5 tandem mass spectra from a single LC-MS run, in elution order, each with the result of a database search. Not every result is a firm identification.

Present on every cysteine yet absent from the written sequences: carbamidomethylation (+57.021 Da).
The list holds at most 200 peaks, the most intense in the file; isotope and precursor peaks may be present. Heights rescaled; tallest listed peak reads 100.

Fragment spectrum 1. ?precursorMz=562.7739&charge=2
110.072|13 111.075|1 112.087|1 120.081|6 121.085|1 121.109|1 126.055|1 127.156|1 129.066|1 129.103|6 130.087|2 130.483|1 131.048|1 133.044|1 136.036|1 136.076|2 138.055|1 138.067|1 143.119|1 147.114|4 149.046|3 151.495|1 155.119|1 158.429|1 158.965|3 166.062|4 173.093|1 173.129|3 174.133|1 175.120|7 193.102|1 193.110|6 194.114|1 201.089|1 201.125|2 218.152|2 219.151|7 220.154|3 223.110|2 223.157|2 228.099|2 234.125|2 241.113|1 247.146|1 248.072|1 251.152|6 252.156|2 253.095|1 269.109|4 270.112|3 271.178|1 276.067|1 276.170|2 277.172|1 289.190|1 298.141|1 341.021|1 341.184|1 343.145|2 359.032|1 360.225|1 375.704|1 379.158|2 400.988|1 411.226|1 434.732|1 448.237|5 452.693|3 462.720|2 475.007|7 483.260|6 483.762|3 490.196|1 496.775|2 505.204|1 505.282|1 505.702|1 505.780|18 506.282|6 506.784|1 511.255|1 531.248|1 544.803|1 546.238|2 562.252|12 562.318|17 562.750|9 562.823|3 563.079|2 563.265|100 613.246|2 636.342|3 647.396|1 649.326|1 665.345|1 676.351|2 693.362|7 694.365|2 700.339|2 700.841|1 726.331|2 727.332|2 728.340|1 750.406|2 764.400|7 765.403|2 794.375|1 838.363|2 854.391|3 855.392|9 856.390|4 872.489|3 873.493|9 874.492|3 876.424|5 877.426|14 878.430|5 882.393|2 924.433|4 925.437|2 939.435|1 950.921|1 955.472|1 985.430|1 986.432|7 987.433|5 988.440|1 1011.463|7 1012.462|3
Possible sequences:
1. ISCAGPQTYK (99%)
Calculated monoisotopic mass: 1123.5332 Da | Matched intensity: 13% | Protein match: Zinc finger RNA-binding protein (ZFR, Q96KR1) | Residues: 338-347 | Neutral mass: 1123.533 Da | Stretches of unproven order: P6-Q7, T8-Y9
Identified fragments:
129.103	y1-H2O
130.087	y1-NH3
133.044	immonium C(cam)
136.076	immonium Y
147.114	y1
173.129	a2
174.133	a2 isotope
201.125	b2
343.145	b3-H2O
411.226	y3
462.720	y8++
636.342	y5
693.362	y6
694.365	y6 isotope
764.400	y7
765.403	y7 isotope
924.433	y8
925.437	y8 isotope
1011.463	y9
1012.462	y9 isotope
Likely co-fragmented peptide: HMQLYCDR (2+), giving y1 175.120, b2 269.109, y4 613.246, y5 726.331, y6 854.391, y7 985.430

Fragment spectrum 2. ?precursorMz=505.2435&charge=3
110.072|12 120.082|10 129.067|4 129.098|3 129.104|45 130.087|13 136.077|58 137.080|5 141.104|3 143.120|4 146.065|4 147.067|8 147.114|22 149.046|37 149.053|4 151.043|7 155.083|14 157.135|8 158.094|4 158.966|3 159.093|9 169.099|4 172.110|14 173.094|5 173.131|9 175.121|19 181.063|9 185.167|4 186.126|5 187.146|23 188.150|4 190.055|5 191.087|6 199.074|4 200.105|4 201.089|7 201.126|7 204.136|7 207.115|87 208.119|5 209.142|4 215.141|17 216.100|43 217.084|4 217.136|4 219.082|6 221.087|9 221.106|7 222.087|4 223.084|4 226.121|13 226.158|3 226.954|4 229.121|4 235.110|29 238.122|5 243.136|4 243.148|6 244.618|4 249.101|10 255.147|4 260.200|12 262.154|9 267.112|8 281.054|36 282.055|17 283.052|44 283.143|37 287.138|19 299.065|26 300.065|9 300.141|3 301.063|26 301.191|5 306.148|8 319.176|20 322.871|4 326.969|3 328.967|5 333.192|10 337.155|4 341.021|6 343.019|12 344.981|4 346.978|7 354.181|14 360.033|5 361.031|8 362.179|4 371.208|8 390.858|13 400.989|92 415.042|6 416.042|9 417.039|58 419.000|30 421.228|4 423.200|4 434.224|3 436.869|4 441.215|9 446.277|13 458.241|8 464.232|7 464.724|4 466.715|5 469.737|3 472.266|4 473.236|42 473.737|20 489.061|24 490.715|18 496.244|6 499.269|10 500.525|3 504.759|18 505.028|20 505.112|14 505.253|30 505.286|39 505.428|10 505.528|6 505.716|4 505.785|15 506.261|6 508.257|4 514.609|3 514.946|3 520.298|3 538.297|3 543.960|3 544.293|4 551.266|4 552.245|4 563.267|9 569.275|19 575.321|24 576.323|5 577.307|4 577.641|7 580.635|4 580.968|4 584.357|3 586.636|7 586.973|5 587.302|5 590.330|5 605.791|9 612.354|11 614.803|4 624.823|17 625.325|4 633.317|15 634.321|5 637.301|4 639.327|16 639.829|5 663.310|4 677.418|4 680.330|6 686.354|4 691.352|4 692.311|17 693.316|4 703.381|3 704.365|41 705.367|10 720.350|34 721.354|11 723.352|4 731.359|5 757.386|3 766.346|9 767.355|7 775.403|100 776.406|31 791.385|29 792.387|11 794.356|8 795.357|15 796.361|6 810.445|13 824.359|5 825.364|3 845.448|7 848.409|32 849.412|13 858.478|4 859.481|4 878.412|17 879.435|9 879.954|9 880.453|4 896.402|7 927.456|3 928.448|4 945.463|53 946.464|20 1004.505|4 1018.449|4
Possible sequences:
1. SQAPGQPGASQWGSR (99%)
Calculated monoisotopic mass: 1512.7070 Da | Matched intensity: 23% | Protein match: DAZ-associated protein 1 (DAZAP1, Q96EP5) | Residues: 195-209 | Neutral mass: 1512.709 Da | Stretches of unproven order: S1-Q2, P4-G5, Q11-W12
Identified fragments:
158.094	y1-NH3
159.093	immonium W
175.121	y1
199.074	b2-NH3
216.100	b2
226.121	int(APG)
244.618	y4-NH3++
262.154	y2
283.143	int(PGQ)
287.138	b3
319.176	y3
354.181	int(QAPG)
423.200	b5-H2O
441.215	b5
464.232	y9-H2O++
464.724	y9-NH3++
473.236	y9++
473.737	y9++ isotope
508.257	int(PGQPGA)
551.266	b6-H2O
552.245	b6-NH3
569.275	b6
605.791	y12-NH3++
633.317	y5
634.321	y5 isotope
720.350	y6
721.354	y6 isotope
723.352	b8
791.385	y7
792.387	y7 isotope
848.409	y8
849.412	y8 isotope
927.456	y9-H2O
945.463	y9
946.464	y9 isotope

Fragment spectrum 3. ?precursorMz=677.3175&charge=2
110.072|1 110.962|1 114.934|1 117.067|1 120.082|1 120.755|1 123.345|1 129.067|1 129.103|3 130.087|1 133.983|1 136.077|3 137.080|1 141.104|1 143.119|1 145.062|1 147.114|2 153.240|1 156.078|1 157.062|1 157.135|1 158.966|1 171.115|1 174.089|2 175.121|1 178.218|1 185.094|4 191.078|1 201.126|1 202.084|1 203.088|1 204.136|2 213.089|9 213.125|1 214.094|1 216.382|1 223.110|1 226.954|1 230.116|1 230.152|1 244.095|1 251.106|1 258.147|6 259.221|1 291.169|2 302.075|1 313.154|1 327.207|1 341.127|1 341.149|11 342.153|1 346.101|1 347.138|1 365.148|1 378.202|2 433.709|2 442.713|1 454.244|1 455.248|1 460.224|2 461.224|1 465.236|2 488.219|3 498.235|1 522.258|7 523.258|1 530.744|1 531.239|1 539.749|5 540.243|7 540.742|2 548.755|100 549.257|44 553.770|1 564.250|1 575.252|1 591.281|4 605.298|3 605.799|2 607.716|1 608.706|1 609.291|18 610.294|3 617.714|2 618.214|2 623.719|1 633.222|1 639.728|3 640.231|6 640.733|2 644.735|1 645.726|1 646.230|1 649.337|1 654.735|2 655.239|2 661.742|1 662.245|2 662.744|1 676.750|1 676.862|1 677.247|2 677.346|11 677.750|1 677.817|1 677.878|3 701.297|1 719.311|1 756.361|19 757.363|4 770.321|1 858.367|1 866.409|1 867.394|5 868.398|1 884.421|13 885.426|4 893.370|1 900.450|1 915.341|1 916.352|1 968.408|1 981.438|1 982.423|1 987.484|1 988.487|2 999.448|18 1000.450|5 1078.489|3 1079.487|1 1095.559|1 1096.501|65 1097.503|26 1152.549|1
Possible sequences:
1. KEYDQEREEK (45%)
Neutral mass: 1352.620 Da
Identified fragments:
129.103	y1-H2O
130.087	y1-NH3
136.077	immonium Y
137.080	immonium Y isotope
147.114	y1
230.152	a2
244.095	int(DQ)
258.147	b2
530.744	b8-H2O++
531.239	b8-NH3++
539.749	b8++
540.243	y8-NH3++
540.742	y8-NH3++ isotope
548.755	y8++
549.257	y8++ isotope
1078.489	b8
1079.487	b8 isotope
1096.501	y8
1097.503	y8 isotope

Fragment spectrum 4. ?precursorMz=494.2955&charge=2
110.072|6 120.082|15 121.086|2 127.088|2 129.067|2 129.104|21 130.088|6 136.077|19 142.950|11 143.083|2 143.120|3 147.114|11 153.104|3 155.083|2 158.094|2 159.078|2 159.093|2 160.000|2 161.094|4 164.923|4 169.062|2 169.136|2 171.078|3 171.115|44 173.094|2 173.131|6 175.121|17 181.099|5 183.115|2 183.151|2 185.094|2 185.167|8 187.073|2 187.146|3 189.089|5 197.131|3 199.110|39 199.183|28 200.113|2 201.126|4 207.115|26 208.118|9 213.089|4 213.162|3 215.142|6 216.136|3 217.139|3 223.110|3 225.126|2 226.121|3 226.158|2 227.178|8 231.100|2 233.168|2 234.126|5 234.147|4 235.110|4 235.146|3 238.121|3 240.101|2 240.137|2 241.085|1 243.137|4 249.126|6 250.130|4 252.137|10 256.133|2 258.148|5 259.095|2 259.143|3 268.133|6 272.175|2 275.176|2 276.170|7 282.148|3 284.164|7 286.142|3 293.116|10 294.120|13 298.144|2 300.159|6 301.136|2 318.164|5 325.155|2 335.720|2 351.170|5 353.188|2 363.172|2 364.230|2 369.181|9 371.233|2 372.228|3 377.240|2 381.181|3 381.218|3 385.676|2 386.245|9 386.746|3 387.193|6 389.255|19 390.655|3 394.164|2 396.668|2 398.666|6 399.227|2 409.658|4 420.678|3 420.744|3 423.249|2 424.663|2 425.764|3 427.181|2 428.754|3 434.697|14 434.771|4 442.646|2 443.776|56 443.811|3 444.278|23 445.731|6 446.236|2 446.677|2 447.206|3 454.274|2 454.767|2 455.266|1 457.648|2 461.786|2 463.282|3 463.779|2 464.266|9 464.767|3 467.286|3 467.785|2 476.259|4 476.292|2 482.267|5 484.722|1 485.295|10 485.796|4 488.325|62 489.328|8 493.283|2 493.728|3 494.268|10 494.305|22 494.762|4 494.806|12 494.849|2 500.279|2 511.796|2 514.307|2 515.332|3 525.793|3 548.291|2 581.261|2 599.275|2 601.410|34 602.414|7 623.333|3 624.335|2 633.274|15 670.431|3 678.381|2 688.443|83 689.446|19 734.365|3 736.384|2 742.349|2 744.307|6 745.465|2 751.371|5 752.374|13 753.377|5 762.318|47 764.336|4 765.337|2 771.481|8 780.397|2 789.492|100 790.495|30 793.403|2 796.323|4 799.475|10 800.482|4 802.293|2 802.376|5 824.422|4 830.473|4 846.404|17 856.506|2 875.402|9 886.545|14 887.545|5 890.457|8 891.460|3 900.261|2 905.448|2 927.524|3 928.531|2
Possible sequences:
1. KEELVGGKK (80%)
Neutral mass: 986.576 Da
Identified fragments:
129.104	y1-H2O
130.088	y1-NH3
147.114	y1
240.137	b2-H2O
258.148	b2
369.181	b3-H2O
372.228	y4-NH3
387.193	b3
389.255	y4
482.267	b4-H2O
485.295	precursor-H2O++
485.796	precursor-H2O++ isotope
488.325	y5
489.328	y5 isotope
494.305	precursor++
494.806	precursor++ isotope
500.279	b4
601.410	y6
602.414	y6 isotope

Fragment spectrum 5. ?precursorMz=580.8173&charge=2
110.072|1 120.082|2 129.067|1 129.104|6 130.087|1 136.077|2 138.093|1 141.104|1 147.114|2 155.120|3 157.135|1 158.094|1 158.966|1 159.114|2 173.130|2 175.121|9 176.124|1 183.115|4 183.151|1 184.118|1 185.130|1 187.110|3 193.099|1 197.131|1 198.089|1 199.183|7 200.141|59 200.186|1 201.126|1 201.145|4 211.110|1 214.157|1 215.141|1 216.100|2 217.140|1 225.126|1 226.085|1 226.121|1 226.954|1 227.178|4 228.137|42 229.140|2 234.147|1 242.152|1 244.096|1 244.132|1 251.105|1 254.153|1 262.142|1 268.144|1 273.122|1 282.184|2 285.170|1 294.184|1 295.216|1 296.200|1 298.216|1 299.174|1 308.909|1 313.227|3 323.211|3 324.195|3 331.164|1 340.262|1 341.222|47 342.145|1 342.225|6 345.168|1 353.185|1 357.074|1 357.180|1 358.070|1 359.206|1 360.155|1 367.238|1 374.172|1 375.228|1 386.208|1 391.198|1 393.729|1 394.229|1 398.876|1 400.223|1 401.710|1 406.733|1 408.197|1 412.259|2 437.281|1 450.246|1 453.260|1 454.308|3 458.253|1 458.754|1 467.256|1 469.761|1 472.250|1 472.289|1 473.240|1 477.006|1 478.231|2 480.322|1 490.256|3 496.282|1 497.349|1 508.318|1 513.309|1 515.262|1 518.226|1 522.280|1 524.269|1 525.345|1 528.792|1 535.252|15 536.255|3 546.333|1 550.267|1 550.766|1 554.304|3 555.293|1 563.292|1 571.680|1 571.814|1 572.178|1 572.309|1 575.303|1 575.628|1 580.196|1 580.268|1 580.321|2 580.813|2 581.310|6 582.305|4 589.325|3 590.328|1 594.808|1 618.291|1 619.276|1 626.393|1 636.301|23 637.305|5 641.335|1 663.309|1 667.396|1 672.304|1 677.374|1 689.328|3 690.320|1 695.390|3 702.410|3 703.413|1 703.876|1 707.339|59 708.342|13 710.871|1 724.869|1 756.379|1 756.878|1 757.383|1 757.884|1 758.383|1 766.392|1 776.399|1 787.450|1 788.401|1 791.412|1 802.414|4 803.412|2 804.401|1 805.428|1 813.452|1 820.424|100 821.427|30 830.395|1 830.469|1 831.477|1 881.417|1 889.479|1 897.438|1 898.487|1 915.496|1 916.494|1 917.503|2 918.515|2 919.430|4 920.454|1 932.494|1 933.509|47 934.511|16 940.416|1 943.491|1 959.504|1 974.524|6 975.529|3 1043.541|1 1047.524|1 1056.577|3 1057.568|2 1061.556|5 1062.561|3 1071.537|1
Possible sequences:
1. VSGSQIVDIDK (90%)
Calculated monoisotopic mass: 1159.6085 Da | Matched intensity: 8% | Neutral mass: 1159.620 Da | Stretches of unproven order: none
Identified fragments:
129.104	y1-H2O
130.087	y1-NH3
147.114	y1
159.114	a2
187.110	b2
226.121	b3-H2O
244.132	b3
262.142	y2
331.164	b4
375.228	y3
406.733	y7-H2O++
450.246	y8-H2O++
472.250	y4-H2O
490.256	y4
522.280	y10-H2O++
554.304	b6-H2O
571.814	precursor-H2O++
572.309	b6
580.813	precursor++
589.325	y5
590.328	y5 isotope
702.410	y6
703.413	y6 isotope
830.469	y7
831.477	y7 isotope
917.503	y8
974.524	y9
975.529	y9 isotope
1043.541	y10-H2O
1061.556	y10
1062.561	y10 isotope

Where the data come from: Taxon: Homo sapiens. Immunoprecipitation of C11orf52 in HEK293T cells to identify its interacting proteins, as part of the chromosome-centric human proteome project (uPE1 proteins). Immunoprecipitation from HEK293T cells, digested peptides analyzed on Orbitrap Fusion Lumos with Easy nLC, C18 50 cm column, 90 min gradient, HCD fragmentation. Experimental condition: strain: HEK293T; material: cells. The proteins underwent trypsin digestion. Instrument of acquisition: Orbitrap Fusion Lumos.